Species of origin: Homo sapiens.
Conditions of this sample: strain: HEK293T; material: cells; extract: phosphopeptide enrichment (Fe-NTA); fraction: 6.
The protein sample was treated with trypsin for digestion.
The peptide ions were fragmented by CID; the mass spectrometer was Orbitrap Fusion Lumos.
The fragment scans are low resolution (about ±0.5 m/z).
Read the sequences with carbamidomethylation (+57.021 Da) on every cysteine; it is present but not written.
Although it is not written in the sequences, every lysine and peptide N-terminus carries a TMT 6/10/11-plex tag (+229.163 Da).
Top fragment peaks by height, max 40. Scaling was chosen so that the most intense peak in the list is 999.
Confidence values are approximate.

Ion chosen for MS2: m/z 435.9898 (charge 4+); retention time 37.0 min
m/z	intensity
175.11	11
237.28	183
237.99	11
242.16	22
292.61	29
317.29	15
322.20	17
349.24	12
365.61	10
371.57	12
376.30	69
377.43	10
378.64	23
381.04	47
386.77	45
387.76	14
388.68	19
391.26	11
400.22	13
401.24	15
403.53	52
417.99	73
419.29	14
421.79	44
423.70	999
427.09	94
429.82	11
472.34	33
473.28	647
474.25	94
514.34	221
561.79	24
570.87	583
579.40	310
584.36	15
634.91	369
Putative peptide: SRFT(+79.97)PELQPK 70%; else S(+79.97)RFTPELQPK 30%
Protein match: Mediator of DNA damage checkpoint protein 1 (MDC1, Q14676)
Location: 1797-1806
Observed mass: 1739.930 Da
Peak annotations (top candidate): {"y1": 376.30, "b6++": 514.34, "b7++": 570.87, "b2++ or y2++": 237.28, "y2 or b2": 473.28, "y8++ or b8++": 634.91, "y1 iso1": 377.43}